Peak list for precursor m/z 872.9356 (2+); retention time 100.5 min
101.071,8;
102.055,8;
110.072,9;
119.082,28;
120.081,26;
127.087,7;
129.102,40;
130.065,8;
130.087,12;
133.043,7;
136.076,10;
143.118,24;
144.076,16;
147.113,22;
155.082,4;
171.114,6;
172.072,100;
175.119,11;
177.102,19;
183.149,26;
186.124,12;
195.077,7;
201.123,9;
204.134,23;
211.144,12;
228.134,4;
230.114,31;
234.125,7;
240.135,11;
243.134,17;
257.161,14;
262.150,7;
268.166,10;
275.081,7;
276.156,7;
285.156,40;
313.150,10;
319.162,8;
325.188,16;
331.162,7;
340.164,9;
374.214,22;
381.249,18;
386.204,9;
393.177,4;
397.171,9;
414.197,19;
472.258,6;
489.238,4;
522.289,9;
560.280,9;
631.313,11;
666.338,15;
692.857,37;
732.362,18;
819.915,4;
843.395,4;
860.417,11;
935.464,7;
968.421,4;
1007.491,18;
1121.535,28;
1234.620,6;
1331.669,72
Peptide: [Carbamidomethyl]-GGLEPINFQTAADQAR
Conf.: leaning
Alternatives: none in contention
Observed mass: 1743.857 Da
Fragment matches:
ion	m/z
imm Q	101.071
imm E	102.055
imm F	120.081
int(GL-CO)	143.118
a2	144.076
int(GL)	171.114
b2	172.072
y1	175.119
int(PI-CO)	183.149
int(PI)	211.144
int(IN)	228.134
int(QT)	230.114
int(LE)	243.134
a3	257.161
b3	285.156
int(PIN)	325.188
y3	374.214
a4	386.204
b4	414.197
int(PINF)	472.258
y4	489.238
y5	560.280
y6	631.313
y12++	666.338
y7	732.362
y8-NH3	843.395
y8	860.417
y9	1007.491
y10	1121.535
y11	1234.620
y12	1331.669

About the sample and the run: In terms of species, the sample is from Homo sapiens. Sample conditions: material: skin stratum corneum (tape strip); clinical group: actinic keratosis lesion. enzyme=trypsin. MS/MS on Q Exactive, fragmentation by HCD.